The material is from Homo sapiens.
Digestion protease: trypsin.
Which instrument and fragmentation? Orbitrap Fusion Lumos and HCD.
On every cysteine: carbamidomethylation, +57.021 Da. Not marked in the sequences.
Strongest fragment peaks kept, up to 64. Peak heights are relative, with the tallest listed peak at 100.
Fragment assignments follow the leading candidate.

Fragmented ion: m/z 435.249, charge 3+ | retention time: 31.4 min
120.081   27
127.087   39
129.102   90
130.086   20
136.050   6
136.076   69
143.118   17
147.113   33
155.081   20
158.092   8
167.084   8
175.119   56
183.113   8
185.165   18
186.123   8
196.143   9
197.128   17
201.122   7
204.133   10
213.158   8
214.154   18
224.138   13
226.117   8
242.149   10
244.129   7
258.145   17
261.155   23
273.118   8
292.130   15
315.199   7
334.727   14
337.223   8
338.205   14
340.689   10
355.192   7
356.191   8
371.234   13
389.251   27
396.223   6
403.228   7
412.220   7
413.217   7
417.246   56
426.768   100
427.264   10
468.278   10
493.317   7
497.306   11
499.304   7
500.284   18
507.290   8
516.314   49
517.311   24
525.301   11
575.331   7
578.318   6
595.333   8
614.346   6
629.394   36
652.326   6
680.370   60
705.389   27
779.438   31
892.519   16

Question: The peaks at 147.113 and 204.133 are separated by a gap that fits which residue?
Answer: Observed 57.020, residue mass 57.021, matched to glycine (G).

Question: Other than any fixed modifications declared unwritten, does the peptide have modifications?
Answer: Modifications to report: none.

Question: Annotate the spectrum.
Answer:
- y1, 147.113
- y2, 204.133
- y4, 389.251
- y5, 517.311
- y6, 680.370
- y6(2+), 340.689
- y7, 779.438
- y8, 892.519
- y11(2+), 575.331
- b2, 155.081
- b5, 412.220
- b6, 525.301
- y1-18, 129.102
- y1-17, 130.086
- y2-18, 186.123
- y3-17, 315.199
- y5-17, 500.284
- b6-18, 507.290
- a2, 127.087
- a6, 497.306
- internal SGL, 258.145
- internal PSGLL, 468.278
- Y immonium, 136.076

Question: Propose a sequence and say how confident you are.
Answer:
#1 GPSGLLVYQGKGK | secure

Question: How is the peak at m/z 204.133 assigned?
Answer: Peak m/z 204.133 -> y2: the last 2 residues (GK), charge 1+.